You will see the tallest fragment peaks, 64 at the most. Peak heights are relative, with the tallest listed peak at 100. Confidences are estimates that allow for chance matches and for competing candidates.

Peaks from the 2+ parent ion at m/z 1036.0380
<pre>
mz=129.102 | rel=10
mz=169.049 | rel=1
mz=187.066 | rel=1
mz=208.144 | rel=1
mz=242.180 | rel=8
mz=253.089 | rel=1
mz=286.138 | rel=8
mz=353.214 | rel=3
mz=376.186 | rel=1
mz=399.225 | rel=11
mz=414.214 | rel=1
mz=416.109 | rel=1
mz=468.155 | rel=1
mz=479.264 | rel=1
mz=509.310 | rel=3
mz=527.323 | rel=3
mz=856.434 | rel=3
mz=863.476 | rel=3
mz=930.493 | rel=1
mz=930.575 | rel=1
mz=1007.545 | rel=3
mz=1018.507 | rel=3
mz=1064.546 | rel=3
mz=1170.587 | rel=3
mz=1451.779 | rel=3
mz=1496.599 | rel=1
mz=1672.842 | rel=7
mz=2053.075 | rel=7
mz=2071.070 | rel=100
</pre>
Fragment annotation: y8 (863.48) | y10 +GS (1007.55) | y11 +Y (1170.59) | y15 (1672.84) | b3 +EGV (286.14) | b4 +I (399.23) | b5 +K (527.32) | b9 (1064.55) | y1-H2O (129.10) | b5-H2O (509.31) | parent (2071.07)
Rank 1: EGVIKPNYYGSVTQSSTLK [highly likely]
Formula: C92H147N23O31
Calculated monoisotopic mass: 2070.0633 Da
Cleavages seen: 6 of 18
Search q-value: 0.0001
Observed mass: 2070.061 Da
Residues the ladder does not order: E1-V3, P6-Y8, G10-S11, V12-K19

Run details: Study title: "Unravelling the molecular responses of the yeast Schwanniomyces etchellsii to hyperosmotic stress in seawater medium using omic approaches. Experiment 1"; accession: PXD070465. Experimental condition: organism: Schwanniomyces etchellsii; strain: CECT 11406; material: yeast cells. The peptides come from proteins digested with trypsin. Tandem mass spectra were obtained on TripleTOF 6600+.